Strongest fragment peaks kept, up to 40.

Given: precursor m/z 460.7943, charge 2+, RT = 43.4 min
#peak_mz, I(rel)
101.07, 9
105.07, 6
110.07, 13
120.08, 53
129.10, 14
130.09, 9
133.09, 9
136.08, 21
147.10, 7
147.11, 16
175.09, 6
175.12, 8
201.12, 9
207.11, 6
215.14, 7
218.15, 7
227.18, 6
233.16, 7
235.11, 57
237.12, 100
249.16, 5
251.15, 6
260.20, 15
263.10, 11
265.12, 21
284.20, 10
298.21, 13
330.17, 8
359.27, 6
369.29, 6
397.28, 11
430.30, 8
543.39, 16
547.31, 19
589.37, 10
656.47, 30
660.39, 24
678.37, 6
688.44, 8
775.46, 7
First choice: TYILAVLK
Reliability: 99%
Alternative assignments: n/a
Mods: none
Theoretical neutral mass: 919.5743 Da
Precursor error: -0.2 ppm
Intensity explained: 47%
Backbone bonds with an ion: 6 of 7
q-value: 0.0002
Stretches of unproven order: T1-Y2
Fragment assignments: 129.10 -> y1-H2O, 130.09 -> y1-NH3, 136.08 -> imm. Y, 147.11 -> y1, 237.12 -> a2, 260.20 -> y2, 265.12 -> b2, 284.20 -> internal-LAV, 298.21 -> internal-ILA, 359.27 -> y3, 397.28 -> internal-ILAV, 430.30 -> y4, 543.39 -> y5, 656.47 -> y6

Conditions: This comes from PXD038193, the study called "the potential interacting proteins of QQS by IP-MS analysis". In terms of species, the sample is from Arabidopsis thaliana. Sample details: material: anthers; time: flower stage 12-15; genotype: wild type; extract: anti-FLAG immunoprecipitation. Protein digestion was performed with trypsin. The mass spectrometer used was LTQ, with HCD as the fragmentation method.